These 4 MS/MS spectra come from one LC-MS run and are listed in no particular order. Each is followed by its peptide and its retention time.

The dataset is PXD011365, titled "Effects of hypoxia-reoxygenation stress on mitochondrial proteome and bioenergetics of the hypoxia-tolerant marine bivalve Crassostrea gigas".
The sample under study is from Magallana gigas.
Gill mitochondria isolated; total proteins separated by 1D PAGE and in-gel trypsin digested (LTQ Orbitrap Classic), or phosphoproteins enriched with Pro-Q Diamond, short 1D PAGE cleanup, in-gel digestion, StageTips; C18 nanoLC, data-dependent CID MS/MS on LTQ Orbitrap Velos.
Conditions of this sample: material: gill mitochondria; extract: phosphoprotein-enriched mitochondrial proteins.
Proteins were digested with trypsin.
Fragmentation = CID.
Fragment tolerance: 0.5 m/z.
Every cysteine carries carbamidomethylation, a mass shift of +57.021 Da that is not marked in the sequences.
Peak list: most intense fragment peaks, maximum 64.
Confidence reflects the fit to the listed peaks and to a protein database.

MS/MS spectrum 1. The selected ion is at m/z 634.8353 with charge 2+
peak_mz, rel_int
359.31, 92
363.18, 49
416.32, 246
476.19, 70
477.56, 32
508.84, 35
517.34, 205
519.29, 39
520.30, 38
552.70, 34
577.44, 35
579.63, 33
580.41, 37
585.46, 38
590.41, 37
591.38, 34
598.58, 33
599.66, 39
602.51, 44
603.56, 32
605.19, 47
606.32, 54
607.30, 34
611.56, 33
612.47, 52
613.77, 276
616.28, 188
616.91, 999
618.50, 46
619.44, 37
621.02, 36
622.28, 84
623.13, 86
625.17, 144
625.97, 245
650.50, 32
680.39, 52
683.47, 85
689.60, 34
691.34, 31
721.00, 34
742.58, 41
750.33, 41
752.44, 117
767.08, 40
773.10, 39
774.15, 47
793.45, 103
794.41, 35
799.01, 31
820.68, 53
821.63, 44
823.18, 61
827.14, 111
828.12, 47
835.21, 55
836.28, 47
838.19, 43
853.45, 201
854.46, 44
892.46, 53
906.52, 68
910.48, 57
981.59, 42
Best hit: AYQLYLTGPSR, 0.99
Fragment annotation:
359.31: y3
416.32: y4
517.34: y5
793.45: y7
906.52: y8
363.18: b3
476.19: b4
752.44: b6
853.45: b7
910.48: b8
622.28: b5-NH3
892.46: b8-H2O
625.97: p-H2O++
794.41: y7 isotope
854.46: b7 isotope
RT (min): 77.0

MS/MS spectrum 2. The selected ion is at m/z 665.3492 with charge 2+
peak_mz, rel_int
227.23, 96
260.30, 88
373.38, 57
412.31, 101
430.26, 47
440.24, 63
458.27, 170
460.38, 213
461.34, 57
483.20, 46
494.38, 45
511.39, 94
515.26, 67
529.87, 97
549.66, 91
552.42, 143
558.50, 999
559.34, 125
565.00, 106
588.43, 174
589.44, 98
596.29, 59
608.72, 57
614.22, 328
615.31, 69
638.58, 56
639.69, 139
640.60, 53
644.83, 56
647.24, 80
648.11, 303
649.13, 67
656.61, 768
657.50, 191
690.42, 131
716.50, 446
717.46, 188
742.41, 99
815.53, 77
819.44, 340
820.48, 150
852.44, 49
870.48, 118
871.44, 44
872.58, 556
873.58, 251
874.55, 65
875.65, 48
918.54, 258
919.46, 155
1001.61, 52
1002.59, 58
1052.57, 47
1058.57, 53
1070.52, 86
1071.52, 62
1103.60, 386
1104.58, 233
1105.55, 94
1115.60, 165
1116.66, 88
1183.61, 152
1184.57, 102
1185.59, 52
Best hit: DVGGEGVQQSLLK, 0.90
Fragment annotation:
260.30: y2
373.38: y3
460.38: y4
588.43: y5
716.50: y6
815.53: y7
872.58: y8
1001.61: y9
1058.57: y10
529.87: y10++
1115.60: y11
558.50: y11++
458.27: b5
515.26: b6
614.22: b7
742.41: b8
870.48: b9
1070.52: b11
1183.61: b12
440.24: b5-H2O
596.29: b7-H2O
852.44: b9-H2O
1052.57: b11-H2O
430.26: a5
656.61: p-H2O++
461.34: y4 isotope
615.31: b7 isotope
717.46: y6 isotope
871.44: b9 isotope
873.58: y8 isotope
1071.52: b11 isotope
1116.66: y11 isotope
1184.57: b12 isotope
RT (min): 71.0

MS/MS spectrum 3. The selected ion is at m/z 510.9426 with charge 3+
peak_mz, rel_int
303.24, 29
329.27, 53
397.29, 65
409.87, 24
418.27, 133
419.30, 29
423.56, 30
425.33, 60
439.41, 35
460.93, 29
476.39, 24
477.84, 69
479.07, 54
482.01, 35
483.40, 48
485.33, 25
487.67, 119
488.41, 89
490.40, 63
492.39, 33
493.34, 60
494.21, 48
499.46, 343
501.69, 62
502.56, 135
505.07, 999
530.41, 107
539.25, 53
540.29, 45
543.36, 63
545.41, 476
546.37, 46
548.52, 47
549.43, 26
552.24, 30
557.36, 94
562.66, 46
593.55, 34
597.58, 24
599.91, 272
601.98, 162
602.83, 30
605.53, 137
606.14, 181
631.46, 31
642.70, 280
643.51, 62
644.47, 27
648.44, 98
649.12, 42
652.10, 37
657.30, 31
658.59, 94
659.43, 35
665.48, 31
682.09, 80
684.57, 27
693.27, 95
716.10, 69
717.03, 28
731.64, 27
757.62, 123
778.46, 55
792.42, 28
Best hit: QSLIDQLKDTNQK, 0.99
Fragment annotation:
490.40: y4
605.53: y5
487.67: y8++
545.41: y9++
601.98: y10++
658.59: y11++
329.27: b3
557.36: b5
693.27: b12++ or y12-H2O++
505.07: p-H2O+++
RT (min): 74.5

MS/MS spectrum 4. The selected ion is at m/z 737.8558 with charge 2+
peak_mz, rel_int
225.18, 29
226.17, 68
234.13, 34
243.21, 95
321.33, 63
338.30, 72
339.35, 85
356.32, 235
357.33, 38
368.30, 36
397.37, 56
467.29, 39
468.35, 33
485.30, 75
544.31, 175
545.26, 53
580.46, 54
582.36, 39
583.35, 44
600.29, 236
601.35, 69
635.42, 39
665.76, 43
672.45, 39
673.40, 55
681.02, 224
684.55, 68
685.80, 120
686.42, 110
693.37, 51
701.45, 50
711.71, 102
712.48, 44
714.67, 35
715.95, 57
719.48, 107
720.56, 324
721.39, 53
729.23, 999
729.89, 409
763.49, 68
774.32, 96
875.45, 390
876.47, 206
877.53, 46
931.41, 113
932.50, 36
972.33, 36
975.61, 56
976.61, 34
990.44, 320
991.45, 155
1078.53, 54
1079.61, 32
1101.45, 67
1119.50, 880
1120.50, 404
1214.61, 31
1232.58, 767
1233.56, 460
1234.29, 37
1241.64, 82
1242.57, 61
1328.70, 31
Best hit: NKIEDTTEFYSK, 0.99
Fragment annotation:
234.13: y2
397.37: y3
544.31: y4
774.32: y6
875.45: y7
990.44: y8
1119.50: y9
1232.58: y10
681.02: y11++
243.21: b2
356.32: b3
485.30: b4
600.29: b5
701.45: b6
931.41: b8
1078.53: b9
1241.64: b10
1328.70: b11
1101.45: y9-H2O
1214.61: y10-H2O
225.18: b2-H2O
226.17: b2-NH3
338.30: b3-H2O
339.35: b3-NH3
467.29: b4-H2O
582.36: b5-H2O
583.35: b5-NH3
729.23: p-H2O++
357.33: b3 isotope
545.26: y4 isotope
601.35: b5 isotope
876.47: y7 isotope
932.50: b8 isotope
991.45: y8 isotope
1079.61: b9 isotope
1120.50: y9 isotope
1233.56: y10 isotope
1242.57: b10 isotope
RT (min): 56.8